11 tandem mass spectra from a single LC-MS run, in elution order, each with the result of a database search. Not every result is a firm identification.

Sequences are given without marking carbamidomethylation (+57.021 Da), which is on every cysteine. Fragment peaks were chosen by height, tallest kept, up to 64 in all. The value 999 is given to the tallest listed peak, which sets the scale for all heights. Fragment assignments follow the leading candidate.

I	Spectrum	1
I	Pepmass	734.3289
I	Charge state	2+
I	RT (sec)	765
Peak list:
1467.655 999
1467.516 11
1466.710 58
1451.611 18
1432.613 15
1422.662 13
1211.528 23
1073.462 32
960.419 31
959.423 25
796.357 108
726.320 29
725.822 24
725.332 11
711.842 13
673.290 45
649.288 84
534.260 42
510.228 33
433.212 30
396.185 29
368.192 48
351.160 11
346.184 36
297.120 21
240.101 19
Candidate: no peptide assigned

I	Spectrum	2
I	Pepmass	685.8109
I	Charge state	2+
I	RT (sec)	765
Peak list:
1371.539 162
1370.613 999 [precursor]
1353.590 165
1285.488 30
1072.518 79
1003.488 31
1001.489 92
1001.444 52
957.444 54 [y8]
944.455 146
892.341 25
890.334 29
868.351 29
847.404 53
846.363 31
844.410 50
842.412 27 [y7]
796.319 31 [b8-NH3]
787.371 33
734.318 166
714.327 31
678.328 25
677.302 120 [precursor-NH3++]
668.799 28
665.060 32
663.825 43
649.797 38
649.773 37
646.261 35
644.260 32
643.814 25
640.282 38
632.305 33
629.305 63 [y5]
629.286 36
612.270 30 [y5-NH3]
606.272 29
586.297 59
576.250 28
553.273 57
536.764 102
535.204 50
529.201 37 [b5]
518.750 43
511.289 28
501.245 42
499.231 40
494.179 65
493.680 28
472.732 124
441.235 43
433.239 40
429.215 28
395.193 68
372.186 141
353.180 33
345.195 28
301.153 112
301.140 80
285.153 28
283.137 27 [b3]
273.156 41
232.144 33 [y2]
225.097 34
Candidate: PANMDNVAYYGR
Posterior probability: 0.60

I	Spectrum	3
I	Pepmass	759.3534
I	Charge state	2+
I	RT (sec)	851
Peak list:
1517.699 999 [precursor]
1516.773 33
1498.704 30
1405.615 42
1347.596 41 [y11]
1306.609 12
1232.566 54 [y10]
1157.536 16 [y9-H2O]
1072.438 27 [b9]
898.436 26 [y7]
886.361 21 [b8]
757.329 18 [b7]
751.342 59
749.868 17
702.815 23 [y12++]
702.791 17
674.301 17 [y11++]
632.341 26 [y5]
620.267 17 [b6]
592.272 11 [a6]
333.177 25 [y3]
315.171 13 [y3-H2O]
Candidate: LGN[Deamidated]GNYHEWIEGK
Posterior probability: 0.99
Monoisotopic mass: 1516.6947 Da
Precursor error: -1.6 ppm
Explained intensity: 86%
Bond coverage: 8 of 12

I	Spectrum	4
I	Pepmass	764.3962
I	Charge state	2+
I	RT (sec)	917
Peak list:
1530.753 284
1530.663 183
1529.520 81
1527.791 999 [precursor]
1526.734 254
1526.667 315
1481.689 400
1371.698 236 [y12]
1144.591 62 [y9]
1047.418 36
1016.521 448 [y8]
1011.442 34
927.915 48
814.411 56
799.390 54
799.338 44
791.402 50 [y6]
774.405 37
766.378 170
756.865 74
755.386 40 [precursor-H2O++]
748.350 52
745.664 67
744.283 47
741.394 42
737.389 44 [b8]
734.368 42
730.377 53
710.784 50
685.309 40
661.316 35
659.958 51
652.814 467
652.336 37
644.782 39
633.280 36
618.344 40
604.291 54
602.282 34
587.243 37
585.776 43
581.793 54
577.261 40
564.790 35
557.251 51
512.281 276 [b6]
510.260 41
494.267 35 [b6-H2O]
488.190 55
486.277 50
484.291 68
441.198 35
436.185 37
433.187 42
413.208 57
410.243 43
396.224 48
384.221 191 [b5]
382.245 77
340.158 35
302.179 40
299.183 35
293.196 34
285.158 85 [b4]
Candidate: GVAGVQPQTETVWR
Posterior probability: 0.65

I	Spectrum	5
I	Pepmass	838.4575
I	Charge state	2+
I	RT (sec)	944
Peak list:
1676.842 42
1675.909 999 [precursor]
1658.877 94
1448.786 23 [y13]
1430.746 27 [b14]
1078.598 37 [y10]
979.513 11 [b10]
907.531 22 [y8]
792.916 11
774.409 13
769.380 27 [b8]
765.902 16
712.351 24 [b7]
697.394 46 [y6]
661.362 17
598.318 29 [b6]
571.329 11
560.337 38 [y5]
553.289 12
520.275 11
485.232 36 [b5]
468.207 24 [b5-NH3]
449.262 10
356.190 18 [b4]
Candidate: GGIQEINGPIHISNVK
Posterior probability: 0.99
Monoisotopic mass: 1674.9053 Da
Precursor error: -2.9 ppm
Explained intensity: 85%
Bond coverage: 9 of 15
Peptide ends: one end was not made by the enzyme

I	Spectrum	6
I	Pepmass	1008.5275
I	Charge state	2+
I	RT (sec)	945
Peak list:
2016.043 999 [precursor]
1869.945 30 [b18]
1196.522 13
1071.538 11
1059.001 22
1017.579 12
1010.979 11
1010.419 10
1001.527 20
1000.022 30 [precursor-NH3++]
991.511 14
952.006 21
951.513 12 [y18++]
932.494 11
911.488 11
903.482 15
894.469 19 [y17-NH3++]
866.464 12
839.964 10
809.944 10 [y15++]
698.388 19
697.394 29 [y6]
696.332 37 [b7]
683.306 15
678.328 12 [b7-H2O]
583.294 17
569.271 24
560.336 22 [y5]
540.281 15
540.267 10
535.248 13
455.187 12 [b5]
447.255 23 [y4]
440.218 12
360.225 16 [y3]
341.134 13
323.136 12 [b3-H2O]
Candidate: NPEGGIQEINGPIHISNVK
Posterior probability: 0.99
Monoisotopic mass: 2015.0436 Da
Precursor error: -1.6 ppm
Explained intensity: 79%
Bond coverage: 9 of 18
Peptide ends: one end was not made by the enzyme

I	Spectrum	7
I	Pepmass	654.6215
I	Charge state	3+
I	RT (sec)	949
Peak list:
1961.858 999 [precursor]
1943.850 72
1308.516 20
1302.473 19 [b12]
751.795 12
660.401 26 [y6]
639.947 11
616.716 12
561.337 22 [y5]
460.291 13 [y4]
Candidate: SENETTTAEETAVTTLAR, carrying a calcium ion in place of two protons (+37.947 Da) at an undetermined site
Posterior probability: 0.40

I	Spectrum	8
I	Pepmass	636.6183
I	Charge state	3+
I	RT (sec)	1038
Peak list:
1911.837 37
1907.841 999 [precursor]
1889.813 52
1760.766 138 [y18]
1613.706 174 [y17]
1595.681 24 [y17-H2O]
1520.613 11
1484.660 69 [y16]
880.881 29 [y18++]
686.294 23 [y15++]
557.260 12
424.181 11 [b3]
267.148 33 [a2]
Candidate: FFELNSGDAASGVNTVGGK with a calcium ion in place of two protons (+37.947 Da) (unlocalised)
Posterior probability: 0.40

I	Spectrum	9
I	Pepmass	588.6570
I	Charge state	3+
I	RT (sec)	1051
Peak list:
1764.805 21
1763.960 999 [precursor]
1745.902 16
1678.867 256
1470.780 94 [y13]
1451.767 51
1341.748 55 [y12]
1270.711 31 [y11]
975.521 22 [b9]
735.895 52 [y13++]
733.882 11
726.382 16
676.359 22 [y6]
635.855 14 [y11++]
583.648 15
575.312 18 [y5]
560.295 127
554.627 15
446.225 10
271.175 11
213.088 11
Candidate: LT[Dehydrated]PEAIRPDITEAISR
Posterior probability: 0.40

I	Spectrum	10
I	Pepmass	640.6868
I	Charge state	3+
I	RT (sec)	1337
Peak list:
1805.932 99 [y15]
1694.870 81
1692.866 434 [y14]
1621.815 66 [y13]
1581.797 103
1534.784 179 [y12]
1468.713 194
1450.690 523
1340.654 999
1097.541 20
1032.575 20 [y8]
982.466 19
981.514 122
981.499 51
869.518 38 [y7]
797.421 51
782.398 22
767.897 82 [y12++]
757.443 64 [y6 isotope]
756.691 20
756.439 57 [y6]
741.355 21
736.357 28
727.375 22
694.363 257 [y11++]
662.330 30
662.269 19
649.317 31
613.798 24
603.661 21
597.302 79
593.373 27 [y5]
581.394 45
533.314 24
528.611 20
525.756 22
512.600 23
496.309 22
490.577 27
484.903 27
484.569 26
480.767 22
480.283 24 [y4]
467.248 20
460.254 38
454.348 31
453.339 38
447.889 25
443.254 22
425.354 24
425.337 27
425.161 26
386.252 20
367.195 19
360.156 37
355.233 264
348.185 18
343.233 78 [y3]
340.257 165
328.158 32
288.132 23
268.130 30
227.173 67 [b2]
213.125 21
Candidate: LLASFPEEYLYLHPVK isolated at M+1
Posterior probability: 0.90
Monoisotopic mass: 1918.0240 Da
Explained intensity: 29%
Bond coverage: 11 of 15

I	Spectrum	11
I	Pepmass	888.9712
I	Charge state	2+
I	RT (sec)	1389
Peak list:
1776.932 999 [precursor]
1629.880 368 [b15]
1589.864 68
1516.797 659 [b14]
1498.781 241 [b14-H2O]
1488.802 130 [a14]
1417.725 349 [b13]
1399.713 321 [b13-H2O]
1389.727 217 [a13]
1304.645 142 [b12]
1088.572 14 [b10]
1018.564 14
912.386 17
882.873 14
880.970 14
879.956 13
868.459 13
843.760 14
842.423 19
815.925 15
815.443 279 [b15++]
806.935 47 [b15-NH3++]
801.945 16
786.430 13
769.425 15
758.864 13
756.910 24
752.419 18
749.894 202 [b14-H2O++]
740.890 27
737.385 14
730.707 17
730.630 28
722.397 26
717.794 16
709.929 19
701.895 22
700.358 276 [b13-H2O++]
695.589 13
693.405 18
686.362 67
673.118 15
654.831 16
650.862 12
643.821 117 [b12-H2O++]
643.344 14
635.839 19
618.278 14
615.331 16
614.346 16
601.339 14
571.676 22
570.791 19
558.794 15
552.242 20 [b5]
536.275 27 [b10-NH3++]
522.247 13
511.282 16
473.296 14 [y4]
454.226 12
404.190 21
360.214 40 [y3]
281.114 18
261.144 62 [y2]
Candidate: STPEHPVLNIESIVIE
Posterior probability: 0.80

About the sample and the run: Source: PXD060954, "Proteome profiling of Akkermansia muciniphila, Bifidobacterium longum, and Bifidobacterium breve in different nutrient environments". Sample: Akkermansia muciniphila ATCC BAA-835. The digest was prepared with trypsin. Spectra were acquired on timsTOF Pro.